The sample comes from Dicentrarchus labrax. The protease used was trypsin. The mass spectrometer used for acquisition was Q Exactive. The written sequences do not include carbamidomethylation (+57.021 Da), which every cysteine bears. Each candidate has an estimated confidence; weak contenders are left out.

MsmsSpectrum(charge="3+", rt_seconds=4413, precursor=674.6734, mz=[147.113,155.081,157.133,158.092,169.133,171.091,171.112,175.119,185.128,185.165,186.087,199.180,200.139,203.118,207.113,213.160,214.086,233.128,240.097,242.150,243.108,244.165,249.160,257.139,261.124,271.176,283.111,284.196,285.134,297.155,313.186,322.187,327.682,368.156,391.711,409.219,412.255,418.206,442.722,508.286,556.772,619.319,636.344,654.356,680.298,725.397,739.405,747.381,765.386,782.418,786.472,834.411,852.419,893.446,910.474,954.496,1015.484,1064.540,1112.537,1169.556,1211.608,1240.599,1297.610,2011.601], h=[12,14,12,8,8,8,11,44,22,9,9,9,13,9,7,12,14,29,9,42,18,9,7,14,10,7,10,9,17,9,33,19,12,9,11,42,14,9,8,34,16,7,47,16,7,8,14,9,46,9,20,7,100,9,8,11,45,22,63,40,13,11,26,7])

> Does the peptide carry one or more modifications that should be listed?
Modifications to report: none.

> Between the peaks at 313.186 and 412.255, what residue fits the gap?
Taking the difference yields 99.069, in agreement with valine (V), residue mass 99.068.

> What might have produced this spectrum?
#1 LQAVNQAGAGPYSEQVSFR | 99%

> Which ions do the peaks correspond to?
* 155.081 = int GP
* 158.092 = y1-NH3+
* 171.112 = int AV
* 175.119 = y1+
* 186.087 = int GAG
* 233.128 = int PY-CO
* 242.150 = b2+
* 243.108 = int NQ
* 261.124 = int PY
* 313.186 = b3+
* 322.187 = y2+
* 409.219 = y3+
* 412.255 = b4+
* 508.286 = y4+
* 556.772 = y9++
* 619.319 = y5-NH3+
* 636.344 = y5+
* 654.356 = b6+
* 725.397 = b7+
* 747.381 = y6-H2O+
* 765.386 = y6+
* 782.418 = b8+
* 834.411 = y7-H2O+
* 852.419 = y7+
* 893.446 = b10-NH3+
* 910.474 = b10+
* 1015.484 = y8+
* 1112.537 = y9+
* 1169.556 = y10+
* 1240.599 = y11+
* 1297.610 = y12+

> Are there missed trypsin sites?
Missed cleavages: none.